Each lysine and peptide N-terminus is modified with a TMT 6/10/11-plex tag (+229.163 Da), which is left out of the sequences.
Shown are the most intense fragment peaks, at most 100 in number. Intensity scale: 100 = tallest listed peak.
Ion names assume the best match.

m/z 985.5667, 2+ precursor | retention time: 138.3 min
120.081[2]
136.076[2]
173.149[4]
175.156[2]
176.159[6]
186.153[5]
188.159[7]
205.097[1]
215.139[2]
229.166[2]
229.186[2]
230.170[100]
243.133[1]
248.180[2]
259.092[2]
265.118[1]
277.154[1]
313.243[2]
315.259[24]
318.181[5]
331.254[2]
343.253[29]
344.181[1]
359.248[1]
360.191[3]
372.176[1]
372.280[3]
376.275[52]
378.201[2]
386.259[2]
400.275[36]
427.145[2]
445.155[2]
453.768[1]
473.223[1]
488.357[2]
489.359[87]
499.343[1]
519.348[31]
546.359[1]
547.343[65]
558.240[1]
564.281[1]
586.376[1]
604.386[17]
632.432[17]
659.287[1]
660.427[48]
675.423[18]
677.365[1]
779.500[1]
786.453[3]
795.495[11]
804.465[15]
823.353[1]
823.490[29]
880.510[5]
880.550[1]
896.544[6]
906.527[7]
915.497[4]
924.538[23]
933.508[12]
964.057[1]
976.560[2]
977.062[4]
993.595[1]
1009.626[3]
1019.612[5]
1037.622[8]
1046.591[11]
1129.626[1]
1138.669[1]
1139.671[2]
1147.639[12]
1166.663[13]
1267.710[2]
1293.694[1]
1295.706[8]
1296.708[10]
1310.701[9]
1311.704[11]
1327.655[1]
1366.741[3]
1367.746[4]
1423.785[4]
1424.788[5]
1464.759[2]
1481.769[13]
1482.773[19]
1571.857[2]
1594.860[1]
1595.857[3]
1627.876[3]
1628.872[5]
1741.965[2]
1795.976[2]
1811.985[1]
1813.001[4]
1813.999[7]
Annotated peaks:
| m/z | ion |
|---|---|
| 376.275 | y1 +K |
| 489.359 | y2 +I |
| 604.386 | y3 +D |
| 675.423 | y4 +A |
| 804.465 | y5 +E |
| 933.508 | y6 +E |
| 1046.591 | y7 +L |
| 1147.639 | y8 +T |
| 1310.701 | y9 +Y |
| 1423.785 | y10 +L |
| 1627.876 | y12 +GF |
| 343.253 | b1 +L |
| 400.275 | b2 +G |
| 547.343 | b3 +F |
| 660.427 | b4 +L |
| 823.490 | b5 +Y |
| 924.538 | b6 +T |
| 1037.622 | b7 +L |
| 1166.663 | b8 +E |
| 1295.706 | b9 +E |
| 1366.741 | b10 +A |
| 1481.769 | b11 +D |
| 1594.860 | b12 +I |
| 359.248 | y1-NH3 |
| 586.376 | y3-H2O |
| 786.453 | y5-H2O |
| 915.497 | y6-H2O |
| 1129.626 | y8-H2O |
| 906.527 | b6-H2O |
| 1019.612 | b7-H2O |
| 315.259 | a1 |
| 372.280 | a2 |
| 519.348 | a3 |
| 632.432 | a4 |
| 795.495 | a5 |
| 896.544 | a6 |
| 1009.626 | a7 |
| 1138.669 | a8 |
| 1267.710 | a9 |
| 976.560 | precursor-H2O²⁺ |
| 205.097 | int GF |
| 215.139 | int TL |
| 243.133 | int LE |
| 259.092 | int EE |
| 265.118 | int YT |
| 277.154 | int LY |
| 318.181 | int GFL |
| 344.181 | int TLE |
| 360.191 | int LYT-H2O |
| 372.176 | int LEE |
| 378.201 | int LYT |
| 445.155 | int EEAD |
| 473.223 | int TLEE |
| 120.081 | imm. F |
| 136.076 | imm. Y |
| 230.170 | intact tag |
| 977.062 | precursor-H2O²⁺ 13C |
| 1139.671 | a8 13C |
| 1296.708 | b9 13C |
| 1311.704 | y9 13C |
| 1367.746 | b10 13C |
| 1424.788 | y10 13C |
| 1482.773 | b11 13C |
| 1595.857 | b12 13C |
| 1628.872 | y12 13C |
Potential peptides: {"LGFLYTLEEADIK": 0.99}
PTMs: only the fixed ones | Monoisotopic mass: 1969.1178 Da | Protein: Multiple inositol polyphosphate phosphatase 1 (Mipp1, Q9VV72) | Taxon: Drosophila melanogaster | Order taken from the database: none

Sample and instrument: This sample is of Drosophila melanogaster origin. Conditions of this sample: run type: fraction series; strain: w1118; material: thorax (skeletal muscle), male; mixed conditions: age 1 week and 8 weeks; fraction: 8. Proteins were proteolysed with trypsin. MS instrument: Orbitrap Fusion | fragmentation: HCD.